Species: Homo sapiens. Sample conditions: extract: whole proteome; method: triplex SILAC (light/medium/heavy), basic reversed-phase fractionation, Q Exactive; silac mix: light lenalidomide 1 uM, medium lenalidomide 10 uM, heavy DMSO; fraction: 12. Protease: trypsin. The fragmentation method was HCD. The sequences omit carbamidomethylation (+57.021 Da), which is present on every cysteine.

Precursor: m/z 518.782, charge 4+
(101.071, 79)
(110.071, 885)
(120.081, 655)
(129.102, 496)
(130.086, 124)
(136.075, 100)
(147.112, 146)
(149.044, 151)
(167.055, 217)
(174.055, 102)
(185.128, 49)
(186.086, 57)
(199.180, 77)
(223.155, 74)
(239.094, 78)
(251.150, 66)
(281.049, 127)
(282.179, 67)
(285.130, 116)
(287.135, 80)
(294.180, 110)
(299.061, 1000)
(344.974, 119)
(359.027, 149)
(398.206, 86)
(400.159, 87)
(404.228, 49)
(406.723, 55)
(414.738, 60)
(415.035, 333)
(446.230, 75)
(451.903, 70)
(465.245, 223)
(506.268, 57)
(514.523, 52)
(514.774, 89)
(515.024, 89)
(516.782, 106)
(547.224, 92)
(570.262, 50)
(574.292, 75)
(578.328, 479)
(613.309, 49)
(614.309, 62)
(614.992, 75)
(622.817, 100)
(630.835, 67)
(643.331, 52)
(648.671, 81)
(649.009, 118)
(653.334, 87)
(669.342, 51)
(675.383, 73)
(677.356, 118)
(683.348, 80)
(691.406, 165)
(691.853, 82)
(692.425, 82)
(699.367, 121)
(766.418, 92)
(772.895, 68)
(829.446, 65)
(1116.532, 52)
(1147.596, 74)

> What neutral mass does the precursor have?
The neutral mass is 2071.099 Da, from (m/z − 1.00728) × 4.

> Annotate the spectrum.
immonium H (110.071), immonium F (120.081), y1-H2O (129.102), y5 (578.328), y4 (465.245), y6 (691.406), y1 (147.112), y1-NH3 (130.086), y12^2 (699.367), y17^3 iso1 (649.009), y2 (294.180), y9^2 (516.782), b11^2 (622.817), precursor-NH3^4 iso2 (515.024), precursor-NH3^4 iso1 (514.774), b4-NH3 (398.206), y17^3 (648.671), internal TGQ (287.135), immonium Q (101.071), y16^3 (614.992), y10^2 (574.292), internal HI-CO (223.155), y10 (1147.596), b6 (675.383), y13^2 (772.895), y11^2 (630.835), internal HI (251.150), y14^2 (829.446), b11-NH3^2 (614.309), y7^2 (414.738), internal GQ (186.086), b7^2 (406.723), precursor-NH3^4 (514.523)

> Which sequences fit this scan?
{"KTGQLFHIDFGHILGNFK": "secure"}

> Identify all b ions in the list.
b6, b7 and b11.